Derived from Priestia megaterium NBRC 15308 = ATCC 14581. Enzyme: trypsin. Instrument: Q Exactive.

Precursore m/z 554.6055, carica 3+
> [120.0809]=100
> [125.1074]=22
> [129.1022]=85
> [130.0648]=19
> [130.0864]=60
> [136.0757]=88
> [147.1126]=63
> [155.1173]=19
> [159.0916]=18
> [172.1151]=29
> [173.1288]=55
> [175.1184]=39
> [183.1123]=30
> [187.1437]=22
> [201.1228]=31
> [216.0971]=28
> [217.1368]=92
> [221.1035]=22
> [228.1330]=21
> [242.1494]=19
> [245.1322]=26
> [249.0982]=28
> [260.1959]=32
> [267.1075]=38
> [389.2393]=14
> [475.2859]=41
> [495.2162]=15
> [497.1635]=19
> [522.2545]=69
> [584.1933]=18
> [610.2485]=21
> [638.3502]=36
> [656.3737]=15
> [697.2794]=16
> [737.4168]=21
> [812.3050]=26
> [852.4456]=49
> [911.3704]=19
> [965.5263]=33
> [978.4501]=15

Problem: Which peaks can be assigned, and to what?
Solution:
147.1126  y1
260.1959  y2
475.2859  y4
638.3502  y5
737.4168  y6
852.4456  y7
965.5263  y8
201.1228  b2
697.2794  b6
129.1022  y1-H2O
130.0864  y1-NH3
183.1123  b2-H2O
173.1288  a2
495.2162  int(DEHL)
497.1635  int(DDEH)
136.0757  Y immonium

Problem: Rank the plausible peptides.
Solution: LSDDEHLDVYSQLK (near certain, 99%)

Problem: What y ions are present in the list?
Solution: y1, y2, y4, y5, y6, y7 and y8.

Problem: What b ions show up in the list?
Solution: b2 and b6.

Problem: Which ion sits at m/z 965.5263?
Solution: Peak m/z 965.5263 -> y8: the last 8 residues (LDVYSQLK), charge 1+.